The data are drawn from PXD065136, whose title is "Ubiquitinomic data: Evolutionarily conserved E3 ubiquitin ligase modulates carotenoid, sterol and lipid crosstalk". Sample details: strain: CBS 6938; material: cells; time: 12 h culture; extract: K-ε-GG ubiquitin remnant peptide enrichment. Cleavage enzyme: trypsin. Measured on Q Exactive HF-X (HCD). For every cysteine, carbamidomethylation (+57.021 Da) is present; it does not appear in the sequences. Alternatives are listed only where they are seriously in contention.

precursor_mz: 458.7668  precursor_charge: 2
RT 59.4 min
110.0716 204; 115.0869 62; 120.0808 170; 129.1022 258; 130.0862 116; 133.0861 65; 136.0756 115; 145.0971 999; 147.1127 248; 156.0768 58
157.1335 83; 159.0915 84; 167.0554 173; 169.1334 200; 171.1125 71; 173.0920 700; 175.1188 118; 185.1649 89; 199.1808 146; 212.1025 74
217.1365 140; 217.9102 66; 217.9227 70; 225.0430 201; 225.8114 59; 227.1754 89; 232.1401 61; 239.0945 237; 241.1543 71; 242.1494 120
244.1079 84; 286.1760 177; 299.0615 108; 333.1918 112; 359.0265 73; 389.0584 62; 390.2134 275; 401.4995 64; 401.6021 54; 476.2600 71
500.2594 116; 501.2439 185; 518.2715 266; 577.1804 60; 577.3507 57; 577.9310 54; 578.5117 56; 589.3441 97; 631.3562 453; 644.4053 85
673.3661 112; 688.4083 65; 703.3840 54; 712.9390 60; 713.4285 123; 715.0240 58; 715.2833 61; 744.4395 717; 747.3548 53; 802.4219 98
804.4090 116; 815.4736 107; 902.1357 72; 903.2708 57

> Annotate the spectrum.
y1 147.1127; y2 333.1918; y3 390.2134; y4 518.2715; y5 631.3562; y6 744.4395; y7 815.4736; b2 173.0920; b3 286.1760; y1-H2O 129.1022; y1-NH3 130.0862; y4-H2O 500.2594; y4-NH3 501.2439; a2 145.0971; int. LI-CO 199.1808; int. LI 227.1754; int. IQ 242.1494; int. GW 244.1079; immonium W 159.0915

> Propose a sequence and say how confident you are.
1) TALIQGWK: very high